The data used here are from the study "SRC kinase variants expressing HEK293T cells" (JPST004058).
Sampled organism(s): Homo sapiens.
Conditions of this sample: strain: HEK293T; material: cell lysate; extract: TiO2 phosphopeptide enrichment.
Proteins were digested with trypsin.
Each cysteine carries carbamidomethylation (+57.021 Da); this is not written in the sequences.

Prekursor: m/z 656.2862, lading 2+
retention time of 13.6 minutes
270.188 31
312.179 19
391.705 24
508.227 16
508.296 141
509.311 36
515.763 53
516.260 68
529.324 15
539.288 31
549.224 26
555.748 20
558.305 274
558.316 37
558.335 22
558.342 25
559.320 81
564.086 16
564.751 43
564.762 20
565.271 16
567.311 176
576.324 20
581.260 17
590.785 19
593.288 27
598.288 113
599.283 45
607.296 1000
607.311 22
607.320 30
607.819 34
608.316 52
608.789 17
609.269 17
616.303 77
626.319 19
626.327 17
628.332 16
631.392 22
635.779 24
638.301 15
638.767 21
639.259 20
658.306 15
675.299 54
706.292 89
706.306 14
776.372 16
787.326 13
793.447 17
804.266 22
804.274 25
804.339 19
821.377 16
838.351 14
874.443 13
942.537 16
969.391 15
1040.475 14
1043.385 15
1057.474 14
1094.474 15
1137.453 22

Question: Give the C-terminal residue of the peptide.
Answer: Arginine (R)

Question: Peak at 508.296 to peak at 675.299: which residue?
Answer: Measured gap 167.003 versus residue mass 166.998: a match to serine (S) with phosphorylation.

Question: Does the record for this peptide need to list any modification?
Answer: Modified: yes (phosphorylation on S4 and phosphorylation on S6).

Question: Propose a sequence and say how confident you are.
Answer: LRAS(+79.97)ES(+79.97)PVHR
How sure: 99%

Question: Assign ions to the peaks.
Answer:
270.188 b2
312.179 y2
508.227 b4
508.296 y4
539.288 b5-98
607.296 p-98^2
675.299 y5
706.292 b6-98
787.326 y6-17
804.266 b6
804.339 y6
1137.453 b9

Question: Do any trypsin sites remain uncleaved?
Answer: The peptide has 1, after R2.

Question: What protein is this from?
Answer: Polyisoprenoid diphosphate/phosphate phosphohydrolase PLPP6 (PLPP6, Q8IY26), residues 58 to 67.

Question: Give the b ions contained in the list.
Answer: b2, b4, b6 and b9.

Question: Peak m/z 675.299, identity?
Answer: You are looking at y5 at m/z 675.299, which corresponds to the last 5 residues (SPVHR), charge 1+.